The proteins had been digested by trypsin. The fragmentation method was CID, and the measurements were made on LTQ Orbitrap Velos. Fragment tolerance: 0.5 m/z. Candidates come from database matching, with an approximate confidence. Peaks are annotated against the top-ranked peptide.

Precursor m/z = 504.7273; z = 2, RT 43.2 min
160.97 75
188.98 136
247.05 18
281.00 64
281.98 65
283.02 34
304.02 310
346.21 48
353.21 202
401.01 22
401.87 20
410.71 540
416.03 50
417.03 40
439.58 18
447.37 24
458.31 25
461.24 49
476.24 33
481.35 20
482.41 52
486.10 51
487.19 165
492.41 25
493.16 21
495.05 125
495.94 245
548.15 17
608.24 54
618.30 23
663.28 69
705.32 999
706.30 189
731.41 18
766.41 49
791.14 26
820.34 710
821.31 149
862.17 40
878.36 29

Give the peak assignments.
y3 at 346.21, y4 at 461.24, y5 at 608.24, y6 at 705.32, y6^2 at 353.21, y7 at 820.34, y7^2 at 410.71, y8^2 at 476.24, b2 at 188.98, b3 at 304.02, b4 at 401.01, b5 at 548.15, b6 at 663.28, b7 at 791.14, b8 at 862.17, a2 at 160.97, precursor-18^2 at 495.94, y6 iso1 at 706.30, y7 iso1 at 821.31

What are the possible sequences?
GMDPFDQAK 0.99

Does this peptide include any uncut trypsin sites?
The peptide contains none.

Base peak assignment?
Ion: y6. m/z: 705.32. Corresponds to the last 6 residues (PFDQAK), charge 1+.

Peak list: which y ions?
y3, y4, y5, y6, y7 and y8.

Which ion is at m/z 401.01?
The peak at m/z 401.01 is b4: the first 4 residues (GMDP), charge 1+.